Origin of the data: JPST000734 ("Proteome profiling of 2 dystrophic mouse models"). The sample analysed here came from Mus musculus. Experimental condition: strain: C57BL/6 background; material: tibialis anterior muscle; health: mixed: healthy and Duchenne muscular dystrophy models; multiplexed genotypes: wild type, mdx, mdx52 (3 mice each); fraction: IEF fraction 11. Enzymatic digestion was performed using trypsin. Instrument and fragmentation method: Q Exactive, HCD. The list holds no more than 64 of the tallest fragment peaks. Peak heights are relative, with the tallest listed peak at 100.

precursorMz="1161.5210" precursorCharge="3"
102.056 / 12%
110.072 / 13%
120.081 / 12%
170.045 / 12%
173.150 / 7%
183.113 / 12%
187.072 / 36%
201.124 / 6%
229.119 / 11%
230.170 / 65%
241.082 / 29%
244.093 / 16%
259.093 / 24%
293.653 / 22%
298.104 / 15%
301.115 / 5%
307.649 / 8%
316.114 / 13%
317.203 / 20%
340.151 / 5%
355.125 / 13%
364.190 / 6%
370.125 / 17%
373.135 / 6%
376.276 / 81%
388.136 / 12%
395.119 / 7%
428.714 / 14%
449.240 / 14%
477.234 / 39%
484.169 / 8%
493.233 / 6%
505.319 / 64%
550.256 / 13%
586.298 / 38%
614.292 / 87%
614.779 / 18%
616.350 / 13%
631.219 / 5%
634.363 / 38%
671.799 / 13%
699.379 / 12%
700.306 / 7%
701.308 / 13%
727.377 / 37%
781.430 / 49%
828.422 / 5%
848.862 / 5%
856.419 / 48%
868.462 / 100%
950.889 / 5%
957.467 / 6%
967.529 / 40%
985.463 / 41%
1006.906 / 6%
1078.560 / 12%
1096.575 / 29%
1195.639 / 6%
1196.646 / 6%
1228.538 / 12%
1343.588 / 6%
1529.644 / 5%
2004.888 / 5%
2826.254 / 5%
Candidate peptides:
  (tmt)-SC(cam)HLEEGGENGEEGGEEEEVEVSFEEK(tmt) (prob. 99%)
Molecular formula: C138[13C]8H222N34[15N]2O60S | Precursor mass error: +1.6 ppm | Measured neutral mass: 3481.541 Da
Explained peaks: y5+ at 868.462 | b3+ at 614.292 | y1+ at 376.276 | cleaved tag at 230.170 | y2+ at 505.319 | y4+ at 781.430 | b5+ at 856.419 | b6+ at 985.463 | y6+ at 967.529 | b2+ at 477.234 | a3+ at 586.298 | y3+ at 634.363 | b4+ at 727.377 | int. EG at 187.072 | y7+ at 1096.575 | int. EE-H2O at 241.082 | int. EE at 259.093 | b1+ at 317.203 | b9++ at 614.779 | int. EEE-H2O at 370.125 | int. EN at 244.093 | int. EEG-H2O at 298.104 | a2+ at 449.240 | b5++ at 428.714 | b10++ at 671.799 | int. EEG at 316.114 | y3-H2O+ at 616.350 | Imm-H at 110.072 | b8++ at 550.256 | Imm-E at 102.056 | Imm-F at 120.081 | y7-H2O+ at 1078.560 | a4+ at 699.379 | b9+ at 1228.538 | int. EEE at 388.136 | int. EV at 229.119 | b3++ at 307.649 | b11++ at 700.306 | int. EV-CO at 201.124 | b6++ at 493.233 | y8+ isotope at 1196.646 | b17-NH3++ at 1006.906 | int. EEGG at 373.135 | a6+ at 957.467 | y8+ at 1195.639 | b4++ at 364.190 | int. GEN at 301.115 | a5+ at 828.422 | b16++ at 950.889 | b14-H2O++ at 848.862